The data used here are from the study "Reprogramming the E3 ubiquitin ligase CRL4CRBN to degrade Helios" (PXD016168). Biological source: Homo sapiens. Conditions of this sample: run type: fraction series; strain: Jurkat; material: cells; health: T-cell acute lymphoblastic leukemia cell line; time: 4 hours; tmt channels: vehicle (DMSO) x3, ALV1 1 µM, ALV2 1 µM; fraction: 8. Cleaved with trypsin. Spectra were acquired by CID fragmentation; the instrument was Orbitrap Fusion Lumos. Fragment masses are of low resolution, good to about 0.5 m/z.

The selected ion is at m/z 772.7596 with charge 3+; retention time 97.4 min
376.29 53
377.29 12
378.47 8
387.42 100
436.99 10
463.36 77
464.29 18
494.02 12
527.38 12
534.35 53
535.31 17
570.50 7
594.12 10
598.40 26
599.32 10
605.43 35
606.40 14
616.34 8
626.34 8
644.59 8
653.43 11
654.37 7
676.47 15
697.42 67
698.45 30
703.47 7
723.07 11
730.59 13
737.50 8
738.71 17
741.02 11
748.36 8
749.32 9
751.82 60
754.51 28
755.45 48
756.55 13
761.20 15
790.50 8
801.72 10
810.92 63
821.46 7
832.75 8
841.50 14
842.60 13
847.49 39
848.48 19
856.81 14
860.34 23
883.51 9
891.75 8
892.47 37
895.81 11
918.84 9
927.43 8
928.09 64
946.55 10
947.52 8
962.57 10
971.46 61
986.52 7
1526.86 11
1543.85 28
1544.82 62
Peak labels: 376.29 (y1) | 463.36 (y2) | 534.35 (y3) | 605.43 (y4) | 676.47 (y5) | 387.42 (y6++) | 436.99 (y7++) | 986.52 (y8) | 494.02 (y8++) | 594.12 (y10++) | 644.59 (y11++) | 738.71 (y13++) | 810.92 (y15++) | 860.34 (y16++) | 895.81 (y17++) | 527.38 (b6) | 598.40 (b7) | 697.42 (b8) | 754.51 (b9) | 841.50 (b10) | 723.07 (b16++) | 1543.85 (b17) | 856.81 (b19++) | 927.43 (b21++) | 971.46 (b22++) | 801.72 (y15-H2O++) | 847.49 (b19-H2O++) | 570.50 (a7) | 377.29 (y1 13C) | 464.29 (y2 13C) | 535.31 (y3 13C) | 599.32 (b7 13C) | 606.40 (y4 13C) | 698.45 (b8 13C)
Suggested sequence: AELAAAAVGSSTTSINVPAAASK[+229.1629]
Chance of being right: 0.99
Modifications: a TMT 6/10/11-plex tag on K23
Calculated mass: 2315.2535 Da
Error: +1.5 ppm
Intensity explained: 64%
Bond coverage: 15 of 22
Precursor neutral mass: 2315.257 Da
Order taken from the database: A1-A6, S11-T12, S14-I15